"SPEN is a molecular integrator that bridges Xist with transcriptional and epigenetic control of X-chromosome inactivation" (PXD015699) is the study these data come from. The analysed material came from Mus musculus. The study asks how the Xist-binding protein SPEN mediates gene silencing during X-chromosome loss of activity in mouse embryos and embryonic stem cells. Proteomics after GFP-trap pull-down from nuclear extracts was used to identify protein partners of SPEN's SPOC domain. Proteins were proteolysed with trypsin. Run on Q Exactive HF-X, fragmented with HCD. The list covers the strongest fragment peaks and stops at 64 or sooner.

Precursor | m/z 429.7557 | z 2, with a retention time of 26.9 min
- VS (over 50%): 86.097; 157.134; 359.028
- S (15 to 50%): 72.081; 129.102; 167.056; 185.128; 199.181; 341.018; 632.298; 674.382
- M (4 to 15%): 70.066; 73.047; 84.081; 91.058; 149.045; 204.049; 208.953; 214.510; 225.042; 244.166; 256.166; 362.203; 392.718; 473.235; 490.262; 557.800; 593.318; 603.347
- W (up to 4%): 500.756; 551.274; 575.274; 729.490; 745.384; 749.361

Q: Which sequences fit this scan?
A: ALALQNTK
Estimated probability: 98%

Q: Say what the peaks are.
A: 84.081 = imm. K-NH3; 86.097 = imm. L/I; 129.102 = y1-H2O; 157.134 = a2; 185.128 = b2; 256.166 = b3; 362.203 = y3; 473.235 = y4-NH3; 490.262 = y4; 603.347 = y5; 674.382 = y6